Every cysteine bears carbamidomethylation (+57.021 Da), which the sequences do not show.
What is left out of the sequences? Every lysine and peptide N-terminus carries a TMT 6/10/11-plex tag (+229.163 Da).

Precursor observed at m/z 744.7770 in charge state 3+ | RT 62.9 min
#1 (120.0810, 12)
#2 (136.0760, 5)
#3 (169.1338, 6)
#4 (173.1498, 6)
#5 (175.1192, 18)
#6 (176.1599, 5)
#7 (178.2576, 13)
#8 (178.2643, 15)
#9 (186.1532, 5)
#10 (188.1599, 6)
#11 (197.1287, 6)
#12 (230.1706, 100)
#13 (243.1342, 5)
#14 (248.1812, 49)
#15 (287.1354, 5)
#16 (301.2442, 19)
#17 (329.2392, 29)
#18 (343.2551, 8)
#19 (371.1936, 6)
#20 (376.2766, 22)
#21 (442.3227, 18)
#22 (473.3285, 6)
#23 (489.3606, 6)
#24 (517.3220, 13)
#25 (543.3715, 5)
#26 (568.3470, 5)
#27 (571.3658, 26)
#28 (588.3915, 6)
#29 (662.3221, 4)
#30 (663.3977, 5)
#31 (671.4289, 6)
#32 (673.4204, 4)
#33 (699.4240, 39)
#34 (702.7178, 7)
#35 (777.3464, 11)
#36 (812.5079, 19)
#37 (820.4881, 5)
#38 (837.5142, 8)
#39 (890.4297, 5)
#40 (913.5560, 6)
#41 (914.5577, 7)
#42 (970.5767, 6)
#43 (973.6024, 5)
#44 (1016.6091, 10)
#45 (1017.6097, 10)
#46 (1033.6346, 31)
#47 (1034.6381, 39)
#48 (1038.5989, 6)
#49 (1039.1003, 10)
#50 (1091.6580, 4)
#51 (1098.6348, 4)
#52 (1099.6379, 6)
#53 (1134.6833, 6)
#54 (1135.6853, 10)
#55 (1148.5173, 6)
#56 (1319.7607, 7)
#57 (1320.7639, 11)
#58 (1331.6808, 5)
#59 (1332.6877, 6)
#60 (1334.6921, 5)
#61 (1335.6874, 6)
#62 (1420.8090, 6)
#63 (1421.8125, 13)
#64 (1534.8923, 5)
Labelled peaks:
y(1)	175.1192
y(5)	837.5142
y(7)	1033.6346
y(7)^2	517.3220
y(8)	1134.6833
y(10)	1319.7607
y(11)	1420.8090
b(1)	329.2392
b(2)	442.3227
b(3)	571.3658
b(4)	699.4240
b(5)	812.5079
b(6)	913.5560
b(7)	970.5767
b(8)	1098.6348
y(4)-NH3	673.4204
y(5)-NH3	820.4881
y(7)-NH3	1016.6091
a(1)	301.2442
a(3)	543.3715
a(4)	671.4289
int(TGQ)	287.1354
int(LEQ)	371.1936
imm. F	120.0810
intact tag	230.1706
b(6) M+1	914.5577
y(7)-NH3 M+1	1017.6097
y(7) M+1	1034.6381
b(8) M+1	1099.6379
y(10) M+1	1320.7639
Match: VLEQLTGQTPVFSKAR - 0.99
Modified residues: only the fixed ones
Formula: C95[13C]8H172N24[15N]2O28
Calculated monoisotopic mass: 2231.3043 Da
Intensity explained: 63%
Backbone bonds with an ion: 11 of 15
Neutral mass: 2231.309 Da

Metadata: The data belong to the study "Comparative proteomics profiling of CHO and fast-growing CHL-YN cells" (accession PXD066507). organism=Cricetulus griseus. Sample details: tmt channels: CHO-K1-IgG cells, CHL-YN-IgG cells, lung tissue (triplicates); fraction: 24. The digest was prepared with trypsin. The instrument in this experiment was Orbitrap Fusion Lumos; ions were fragmented by HCD.